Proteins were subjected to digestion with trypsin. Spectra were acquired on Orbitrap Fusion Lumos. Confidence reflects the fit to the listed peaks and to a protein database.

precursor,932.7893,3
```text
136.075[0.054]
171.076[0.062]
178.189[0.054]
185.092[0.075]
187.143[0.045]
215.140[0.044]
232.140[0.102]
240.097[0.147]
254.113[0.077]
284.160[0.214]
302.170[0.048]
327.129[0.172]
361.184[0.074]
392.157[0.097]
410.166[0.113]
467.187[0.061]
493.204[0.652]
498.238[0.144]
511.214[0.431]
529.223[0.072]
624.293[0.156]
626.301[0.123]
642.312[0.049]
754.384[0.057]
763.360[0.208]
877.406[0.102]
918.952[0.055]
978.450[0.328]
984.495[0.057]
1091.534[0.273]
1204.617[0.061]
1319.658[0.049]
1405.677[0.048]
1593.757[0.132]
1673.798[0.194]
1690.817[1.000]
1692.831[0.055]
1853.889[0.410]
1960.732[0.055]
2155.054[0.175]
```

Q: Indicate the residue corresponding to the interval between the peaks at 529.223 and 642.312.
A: The match is leucine or isoleucine (L/I): gap 113.089, residue mass 113.084.

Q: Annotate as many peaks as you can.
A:
- y2 +GR, 232.140
- y3 +E, 361.184
- y4 +H, 498.238
- y5 +Q, 626.301
- y6 +H, 763.360
- y7 +N, 877.406
- y8 +T, 978.450
- y9 +L, 1091.534
- y10 +L, 1204.617
- y12 +SN, 1405.677
- y14 +ST, 1593.757
- y15 +P, 1690.817
- y16 +Y, 1853.889
- y19 +STL, 2155.054
- b2 +(pyro)-QQ, 240.097
- b3 +S, 327.129
- b5 +TT, 529.223
- b6 +L, 642.312
- y15-NH3, 1673.798
- b4-H2O, 410.166
- b5-H2O, 511.214
- b6-H2O, 624.293
- internal-PS, 185.092
- internal-TL-CO, 187.143
- internal-TL, 215.140
- internal-TLS-H2O, 284.160
- internal-TLS, 302.170
- imm(Y), 136.075

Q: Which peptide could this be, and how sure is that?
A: (pyro)-QQSTTLSTLYPSTSNLLTNHQHEGR (prob. 0.99)

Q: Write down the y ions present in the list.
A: y2, y3, y4, y5, y6, y7, y8, y9, y10, y12, y14, y15, y16 and y19.